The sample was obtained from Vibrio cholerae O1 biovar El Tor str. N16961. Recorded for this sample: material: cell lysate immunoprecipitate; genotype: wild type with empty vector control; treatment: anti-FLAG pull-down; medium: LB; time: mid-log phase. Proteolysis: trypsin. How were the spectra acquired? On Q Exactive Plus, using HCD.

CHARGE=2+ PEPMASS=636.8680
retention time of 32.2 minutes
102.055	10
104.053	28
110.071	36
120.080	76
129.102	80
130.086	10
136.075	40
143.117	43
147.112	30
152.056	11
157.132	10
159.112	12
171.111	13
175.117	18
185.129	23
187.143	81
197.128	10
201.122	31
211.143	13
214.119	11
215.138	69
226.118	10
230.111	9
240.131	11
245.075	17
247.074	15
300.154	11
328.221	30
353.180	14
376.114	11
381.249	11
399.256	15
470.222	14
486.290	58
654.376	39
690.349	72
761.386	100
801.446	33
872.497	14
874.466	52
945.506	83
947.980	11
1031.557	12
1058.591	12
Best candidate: TLIALAGQATSAR
Match probability: 99%
Bond coverage: 6 of 12 | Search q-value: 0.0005 | Protein match: Crossover junction endodeoxyribonuclease RuvC (ruvC, Q9KR00) | Species: Vibrio cholerae
Ion assignments:
mz,ion
761.386,y8
945.506,y10
187.143,a2
690.349,y7
215.138,b2
874.466,y9
328.221,b3
185.129,internal IA
175.117,y1
399.256,b4
1058.591,y11
381.249,b4-H2O
197.128,b2-H2O
157.132,internal IA-CO